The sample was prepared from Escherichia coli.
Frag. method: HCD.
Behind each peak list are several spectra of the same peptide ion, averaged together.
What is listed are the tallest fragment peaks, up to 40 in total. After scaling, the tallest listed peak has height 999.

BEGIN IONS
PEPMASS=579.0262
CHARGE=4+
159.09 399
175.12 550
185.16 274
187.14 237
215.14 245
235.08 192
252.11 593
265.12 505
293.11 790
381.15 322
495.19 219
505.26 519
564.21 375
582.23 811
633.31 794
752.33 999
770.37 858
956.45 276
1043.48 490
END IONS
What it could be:
* NHENSLGIYELSWHQAMQR (99%)
Modified residues: none
Molecular formula: C100H149N31O31S
Share of listed intensity explained: 92%
Source protein: D-2-hydroxyglutarate dehydrogenase (ydiJ, P77748)
Location: 963-981
Marked peaks:
- b7+, 752.33
- y6+, 770.37
- b5+, 582.23
- y5+, 633.31
- internal YE, 293.11
- b2+, 252.11
- y1+, 175.12
- y4+, 505.26
- internal YE-CO, 265.12
- y8+, 1043.48
- immonium W, 159.09
- b5-H2O+, 564.21
- b3+, 381.15
- y7+, 956.45
- b4+, 495.19
- b2-NH3+, 235.08